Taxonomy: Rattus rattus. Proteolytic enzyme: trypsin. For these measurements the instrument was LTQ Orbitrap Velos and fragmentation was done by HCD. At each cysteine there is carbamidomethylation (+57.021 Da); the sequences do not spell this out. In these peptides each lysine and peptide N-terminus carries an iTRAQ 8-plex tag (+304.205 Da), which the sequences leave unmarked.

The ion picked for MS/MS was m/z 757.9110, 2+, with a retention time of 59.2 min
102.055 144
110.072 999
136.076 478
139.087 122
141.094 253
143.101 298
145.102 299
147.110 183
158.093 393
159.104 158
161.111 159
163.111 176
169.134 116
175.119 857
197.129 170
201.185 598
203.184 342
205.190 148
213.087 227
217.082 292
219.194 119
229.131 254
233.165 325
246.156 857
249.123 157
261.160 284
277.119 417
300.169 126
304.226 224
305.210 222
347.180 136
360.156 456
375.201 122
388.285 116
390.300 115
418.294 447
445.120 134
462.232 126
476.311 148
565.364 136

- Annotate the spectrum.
  y1 = 175.12; y2 = 246.16; y3 = 375.20; y4 = 462.23; b1 = 418.29; b2 = 565.36; y1-NH3 = 158.09; y2-NH3 = 229.13; a1 = 390.30; imm E = 102.06; intact tag = 305.21

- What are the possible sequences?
  LFEM[Oxidation]LVSEAR
Confidence: 99%

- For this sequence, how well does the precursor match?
  A theoretical m/z of 757.9131 puts the error at -2.8 ppm.

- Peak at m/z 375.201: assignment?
  That peak, m/z 375.201, is y3: the last 3 residues (EAR), charge 1+.

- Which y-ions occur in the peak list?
  y1, y2, y3 and y4.

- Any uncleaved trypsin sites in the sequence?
  None present.